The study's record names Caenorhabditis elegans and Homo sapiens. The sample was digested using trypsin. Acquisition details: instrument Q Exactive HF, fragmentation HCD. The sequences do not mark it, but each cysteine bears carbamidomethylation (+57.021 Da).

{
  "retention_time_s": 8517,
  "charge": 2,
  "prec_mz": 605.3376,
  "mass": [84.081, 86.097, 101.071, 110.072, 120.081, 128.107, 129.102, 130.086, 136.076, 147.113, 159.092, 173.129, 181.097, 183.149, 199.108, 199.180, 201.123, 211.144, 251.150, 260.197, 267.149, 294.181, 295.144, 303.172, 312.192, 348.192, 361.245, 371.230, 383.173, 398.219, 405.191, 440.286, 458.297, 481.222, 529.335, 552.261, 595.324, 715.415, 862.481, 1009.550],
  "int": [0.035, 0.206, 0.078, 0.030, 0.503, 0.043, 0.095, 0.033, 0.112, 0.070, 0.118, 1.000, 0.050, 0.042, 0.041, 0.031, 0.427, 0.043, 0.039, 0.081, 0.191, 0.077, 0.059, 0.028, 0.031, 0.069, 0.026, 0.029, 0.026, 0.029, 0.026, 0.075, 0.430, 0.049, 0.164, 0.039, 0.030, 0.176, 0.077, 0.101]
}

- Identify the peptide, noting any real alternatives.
  TVFFWAPTIK [99%]

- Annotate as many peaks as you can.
  m/z 173.129: a2
m/z 120.081: immonium F
m/z 458.297: y4
m/z 201.123: b2
m/z 86.097: immonium L/I
m/z 267.149: internal-FF-CO
m/z 715.415: y6
m/z 529.335: y5
m/z 159.092: immonium W
m/z 1009.550: y8
m/z 129.102: y1-H2O
m/z 260.197: y2
m/z 862.481: y7
m/z 294.181: internal-PTI-H2O
m/z 440.286: y4-H2O
m/z 147.113: y1
m/z 348.192: b3
m/z 295.144: internal-FF
m/z 181.097: internal-PT-H2O
m/z 481.222: internal-FFW
m/z 199.108: internal-PT
m/z 552.261: internal-FFWA
m/z 84.081: immonium K-NH3
m/z 130.086: y1-NH3
m/z 312.192: internal-PTI
m/z 405.191: internal-FWA
m/z 361.245: y3

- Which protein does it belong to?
  Probable mitochondrial pyruvate carrier 2 (mpc-2, O01578, Caenorhabditis elegans), residues 39 to 48.

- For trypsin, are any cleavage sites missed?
  There are none.